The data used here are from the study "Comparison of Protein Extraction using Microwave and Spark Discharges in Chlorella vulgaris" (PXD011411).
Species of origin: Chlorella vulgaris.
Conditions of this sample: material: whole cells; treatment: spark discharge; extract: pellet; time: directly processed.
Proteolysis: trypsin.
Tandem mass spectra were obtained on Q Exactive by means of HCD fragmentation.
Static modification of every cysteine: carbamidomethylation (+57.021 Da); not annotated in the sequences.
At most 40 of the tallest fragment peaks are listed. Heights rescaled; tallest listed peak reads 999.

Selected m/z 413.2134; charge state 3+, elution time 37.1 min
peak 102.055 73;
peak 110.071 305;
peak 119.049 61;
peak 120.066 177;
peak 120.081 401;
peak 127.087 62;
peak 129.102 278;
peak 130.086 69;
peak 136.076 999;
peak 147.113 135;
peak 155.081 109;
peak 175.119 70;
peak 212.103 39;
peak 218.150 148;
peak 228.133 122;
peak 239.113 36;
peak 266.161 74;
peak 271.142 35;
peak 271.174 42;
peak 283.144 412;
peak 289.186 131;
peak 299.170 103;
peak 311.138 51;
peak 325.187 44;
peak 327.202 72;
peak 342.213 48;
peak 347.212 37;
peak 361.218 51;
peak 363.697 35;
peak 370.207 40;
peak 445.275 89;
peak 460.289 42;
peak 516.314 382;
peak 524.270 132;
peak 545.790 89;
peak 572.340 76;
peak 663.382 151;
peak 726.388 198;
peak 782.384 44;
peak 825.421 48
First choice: HKVDEARPNAT
Match probability: 55%
Neutral mass: 1236.618 Da
Ion assignments:
mz,ion
110.071,immonium H
120.066,y1
524.270,b9++
266.161,b2
102.055,y1-H2O
271.142,y5-NH3++